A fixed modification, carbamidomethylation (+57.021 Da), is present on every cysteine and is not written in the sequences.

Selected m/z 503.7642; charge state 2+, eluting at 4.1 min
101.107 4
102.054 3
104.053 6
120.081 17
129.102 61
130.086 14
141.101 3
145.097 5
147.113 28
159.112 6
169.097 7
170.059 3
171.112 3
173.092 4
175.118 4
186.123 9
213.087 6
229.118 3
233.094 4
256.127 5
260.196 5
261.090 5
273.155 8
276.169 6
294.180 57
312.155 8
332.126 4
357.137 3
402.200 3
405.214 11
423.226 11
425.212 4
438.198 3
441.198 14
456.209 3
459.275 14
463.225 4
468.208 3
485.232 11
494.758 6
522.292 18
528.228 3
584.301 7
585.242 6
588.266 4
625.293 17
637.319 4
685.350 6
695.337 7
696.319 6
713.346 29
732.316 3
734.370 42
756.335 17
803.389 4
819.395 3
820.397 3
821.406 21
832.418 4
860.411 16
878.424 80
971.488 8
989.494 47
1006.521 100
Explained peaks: 147.113 is y1, 294.180 is y2, 423.226 is y3, 522.292 is y4, 637.319 is y5, 734.370 is y6, 821.406 is y7, 878.424 is y8, 186.123 is b2, 273.155 is b3, 485.232 is b5, 584.301 is b6, 713.346 is b7, 860.411 is b8, 129.102 is y1-H2O, 130.086 is y1-NH3, 276.169 is y2-H2O, 405.214 is y3-H2O, 803.389 is y7-H2O, 402.200 is y7-H2O²⁺, 169.097 is b2-NH3, 256.127 is b3-NH3, 468.208 is b5-NH3, 695.337 is b7-H2O, 696.319 is b7-NH3, 101.107 is a1, 685.350 is a7, 832.418 is a8, 494.758 is p-H2O²⁺, 1006.521 is p, 213.087 is internal PD, 229.118 is internal VE, 312.155 is internal PDV, 357.137 is internal GSPD, 441.198 is internal PDVE, 588.266 is internal PDVEF, 102.054 is immonium E, 120.081 is immonium F
Possible identities:
#1 KGSPDVEFK (prob. 99%)
Molecular formula: C45H71N11O15; Intensity explained: 78%; Bond coverage: 8 of 8; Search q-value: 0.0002; Neutral mass: 1005.514 Da; Residues the ladder does not order: none

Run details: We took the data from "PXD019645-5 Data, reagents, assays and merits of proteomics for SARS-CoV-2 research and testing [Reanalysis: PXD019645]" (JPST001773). Digestion enzyme: trypsin. Acquisition was done on Orbitrap Fusion Lumos.